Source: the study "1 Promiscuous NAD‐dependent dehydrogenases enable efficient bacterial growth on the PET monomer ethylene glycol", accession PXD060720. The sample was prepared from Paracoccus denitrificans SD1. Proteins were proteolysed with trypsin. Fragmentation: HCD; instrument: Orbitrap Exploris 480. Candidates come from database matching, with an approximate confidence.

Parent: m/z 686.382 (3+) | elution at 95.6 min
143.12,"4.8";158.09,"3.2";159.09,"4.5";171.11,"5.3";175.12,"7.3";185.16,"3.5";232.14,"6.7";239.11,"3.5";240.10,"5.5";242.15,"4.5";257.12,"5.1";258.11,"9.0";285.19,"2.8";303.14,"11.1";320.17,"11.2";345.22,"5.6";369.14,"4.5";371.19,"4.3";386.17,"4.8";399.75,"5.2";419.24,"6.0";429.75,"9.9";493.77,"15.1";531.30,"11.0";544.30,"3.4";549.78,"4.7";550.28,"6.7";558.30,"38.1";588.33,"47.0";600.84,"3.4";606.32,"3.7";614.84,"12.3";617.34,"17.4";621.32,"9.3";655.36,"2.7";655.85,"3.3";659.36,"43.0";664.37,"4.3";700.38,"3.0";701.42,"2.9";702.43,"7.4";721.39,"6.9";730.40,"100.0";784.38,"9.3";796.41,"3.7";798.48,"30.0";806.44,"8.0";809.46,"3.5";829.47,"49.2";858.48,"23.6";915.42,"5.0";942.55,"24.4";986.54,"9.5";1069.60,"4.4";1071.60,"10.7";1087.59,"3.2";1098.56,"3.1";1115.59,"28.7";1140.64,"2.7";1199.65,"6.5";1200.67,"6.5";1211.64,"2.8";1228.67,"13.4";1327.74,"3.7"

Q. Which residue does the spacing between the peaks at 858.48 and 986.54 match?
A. Between the peaks lies a gap of 128.06, matching glutamine (Q), for which the residue mass is 128.06.

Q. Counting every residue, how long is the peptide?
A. Number of residues: 18.

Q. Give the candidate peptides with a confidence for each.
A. YRPSLIQQELVAAGWLGR - 0.99

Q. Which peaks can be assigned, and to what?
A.
y7 730.40
y8 829.47
y5 588.33
y6 659.36
b9++ 558.30
b9 1115.59
y9 942.55
b7 858.48
b5 617.34
b8++ 493.77
b10 1228.67
b10++ 614.84
b2 320.17
b2-NH3 303.14
y4 531.30
y10 1071.60
b7++ 429.75
b8 986.54
QE internal 258.11
y1 175.12
y2 232.14
y11 1199.65
a10 1200.67
y3 345.22
QE-H2O internal 240.10
VA internal 171.11
QQ internal 257.12
VA-CO internal 143.12
QQE internal 386.17
b9-NH3++ 549.78
IQ internal 242.15
W immonium 159.09
b11++ 664.37
QEL internal 371.19
b11 1327.74
b10-NH3++ 606.32
b11-NH3++ 655.85
a9 1087.59
y1-NH3 158.09
b9-NH3 1098.56
b10-NH3 1211.64
Likely co-fragmented peptide: AAGIEPPAVLAGDVPTLAQLR, 3+, precursor 687.06. Ions: y7 798.48, b9 806.44, y10 1069.60, y11 1140.64